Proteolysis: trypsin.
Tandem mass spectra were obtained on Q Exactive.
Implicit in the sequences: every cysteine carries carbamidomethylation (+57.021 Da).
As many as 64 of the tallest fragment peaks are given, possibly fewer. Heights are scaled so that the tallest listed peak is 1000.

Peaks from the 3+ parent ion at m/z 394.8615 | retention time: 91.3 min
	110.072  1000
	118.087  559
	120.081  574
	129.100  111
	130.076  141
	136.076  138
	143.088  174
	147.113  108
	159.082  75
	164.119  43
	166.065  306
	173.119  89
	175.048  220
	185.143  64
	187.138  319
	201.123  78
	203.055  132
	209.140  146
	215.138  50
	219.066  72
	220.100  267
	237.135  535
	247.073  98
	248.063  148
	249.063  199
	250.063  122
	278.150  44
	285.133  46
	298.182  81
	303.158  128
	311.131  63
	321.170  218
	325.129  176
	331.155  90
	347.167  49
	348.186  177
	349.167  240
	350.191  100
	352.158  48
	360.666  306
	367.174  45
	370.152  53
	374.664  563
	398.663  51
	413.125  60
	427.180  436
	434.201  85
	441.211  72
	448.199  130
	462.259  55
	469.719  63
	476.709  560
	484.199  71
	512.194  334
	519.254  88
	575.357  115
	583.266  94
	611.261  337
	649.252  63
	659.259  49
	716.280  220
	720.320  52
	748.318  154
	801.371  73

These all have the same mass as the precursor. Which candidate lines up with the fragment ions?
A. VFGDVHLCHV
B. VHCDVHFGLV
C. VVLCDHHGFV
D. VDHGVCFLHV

Chosen: B (VHCDVHFGLV). Number of matched b and y ions: 1 for A, 8 for B, 1 for C and 2 for D.

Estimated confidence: 99%
Marked peaks:
mz,ion
110.072,imm. H
120.081,imm. F
374.664,b6++
476.709,b8++
118.087,y1+
237.135,b2+
611.261,b5+
512.194,b4+
748.318,b6+
209.140,a2+
448.199,b7++
583.266,a5+
484.199,a4+
413.125,internal-HCD
285.133,internal-HF